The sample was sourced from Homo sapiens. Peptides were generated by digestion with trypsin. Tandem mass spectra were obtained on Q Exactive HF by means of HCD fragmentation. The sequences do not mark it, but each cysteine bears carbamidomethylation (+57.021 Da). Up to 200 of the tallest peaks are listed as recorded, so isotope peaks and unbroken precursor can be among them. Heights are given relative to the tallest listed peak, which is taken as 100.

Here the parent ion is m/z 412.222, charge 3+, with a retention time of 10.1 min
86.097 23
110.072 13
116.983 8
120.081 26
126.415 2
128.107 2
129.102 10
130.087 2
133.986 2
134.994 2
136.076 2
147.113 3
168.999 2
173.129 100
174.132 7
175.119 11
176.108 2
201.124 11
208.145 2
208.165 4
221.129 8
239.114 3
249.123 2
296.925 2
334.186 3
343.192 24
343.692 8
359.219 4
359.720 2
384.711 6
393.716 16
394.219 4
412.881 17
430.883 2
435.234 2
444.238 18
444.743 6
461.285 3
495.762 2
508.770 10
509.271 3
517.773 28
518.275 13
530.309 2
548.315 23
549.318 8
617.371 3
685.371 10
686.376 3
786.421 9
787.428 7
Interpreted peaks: y1 at 175.119 | y4 at 461.285 | y5 at 548.315 | y6 at 685.371 | y6^2+ at 343.192 | y7 at 786.421 | y7^2+ at 393.716 | y8^2+ at 444.238 | y9^2+ at 517.773 | b2 at 201.124 | y5-H2O at 530.309 | y6-H2O^2+ at 334.186 | y7-H2O^2+ at 384.711 | y8-H2O^2+ at 435.234 | y9-H2O^2+ at 508.770 | a2 at 173.129 | int(FT-CO) at 221.129 | int(TH) at 239.114 | int(FT) at 249.123 | immonium L/I at 86.097 | immonium H at 110.072 | immonium F at 120.081 | a2 M+1 at 174.132 | y6^2+ M+1 at 343.692 | y7^2+ M+1 at 394.219 | y8^2+ M+1 at 444.743 | y9-H2O^2+ M+1 at 509.271 | y9^2+ M+1 at 518.275 | y5 M+1 at 549.318 | y6 M+1 at 686.376 | y7 M+1 at 787.428
Shortlist: {"SLFTTHSSAKR": "99%"}
Monoisotopic mass: 1233.6466 Da; Share of listed intensity explained: 84%; Bonds covered: 7 of 10; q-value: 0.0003; Protein match: Replication termination factor 2 (RTF2, Q9BY42); Position in protein: 280-290; Taxon: Homo sapiens; Precursor neutral mass: 1233.644 Da; Order taken from the database: S1-L2, S8-K10